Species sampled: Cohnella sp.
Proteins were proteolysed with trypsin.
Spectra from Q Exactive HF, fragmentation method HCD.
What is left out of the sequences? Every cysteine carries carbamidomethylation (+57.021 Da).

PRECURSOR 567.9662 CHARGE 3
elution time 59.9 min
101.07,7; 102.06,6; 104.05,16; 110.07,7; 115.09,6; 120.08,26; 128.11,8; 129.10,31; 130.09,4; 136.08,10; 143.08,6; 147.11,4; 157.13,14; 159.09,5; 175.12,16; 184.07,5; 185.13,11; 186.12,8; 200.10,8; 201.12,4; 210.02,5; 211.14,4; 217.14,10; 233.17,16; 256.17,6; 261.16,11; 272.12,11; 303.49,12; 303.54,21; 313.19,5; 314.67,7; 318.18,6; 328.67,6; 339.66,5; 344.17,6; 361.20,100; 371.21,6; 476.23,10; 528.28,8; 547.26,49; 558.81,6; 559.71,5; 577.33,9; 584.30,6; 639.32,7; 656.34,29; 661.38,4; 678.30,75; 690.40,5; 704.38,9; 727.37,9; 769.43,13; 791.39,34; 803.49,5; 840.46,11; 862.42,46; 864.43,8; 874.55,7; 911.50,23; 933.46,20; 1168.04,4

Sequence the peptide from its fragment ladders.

The precursor is at m/z 567.9662, its charge is 3+, and its neutral mass is 1700.877 Da.

In the y series, reading runs from the C-terminus and begins at water plus a proton (19.018):
y1 175.12: +156.10 = R
y2 361.20: +186.08 = W
y3 476.23: +115.03 = D
y4 547.26: +71.03 = A
y5 678.30: +131.04 = M
y6 791.39: +113.09 = L/I
y7 862.42: +71.03 = A
y8 933.46: +71.04 = A
Spacing between the final y ion and MH+: 768.42 = a stretch that the mass alone does not identify

b ions read from the N-terminal end; the starting point is a proton (1.007):
b2 186.12: +185.11 = a mass that would fit G + K
b ion 528.28: +342.16 = a stretch that the mass alone does not identify
b ion 656.34: +128.06 = Q
b ion 769.43: +113.09 = L/I
b ion 840.46: +71.03 = A
b ion 911.50: +71.04 = A

That gives <185.11><342.16>QLAALMADWR; these steps do not settle the rest. Leu and Ile weigh the same, so both are written L.

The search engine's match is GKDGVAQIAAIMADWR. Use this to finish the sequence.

Gap 185.11 -> GK (185.116)
Gap 342.16 -> DGVA (342.154)
Calculated mass 1700.867 Da; observed 1700.877 Da.

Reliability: 99%
Ion assignments: imm(Q) 101.07, imm(M) 104.05, int(AA-CO) 115.09, int(AA) 143.08, int(IA-CO) 157.13, imm(W) 159.09, y1+ 175.12, int(IA) 185.13, b2+ 186.12, int(AQ) 200.10, int(IAA) 256.17, int(DGV) 272.12, int(AQI) 313.19, b7++ 328.67, y5++ 339.66, y2-NH3+ 344.17, y2+ 361.20, y3+ 476.23, b6+ 528.28, y4+ 547.26, b7+ 656.34, y5+ 678.30, b8+ 769.43, y6+ 791.39, b9+ 840.46, y7+ 862.42, b10+ 911.50, y8+ 933.46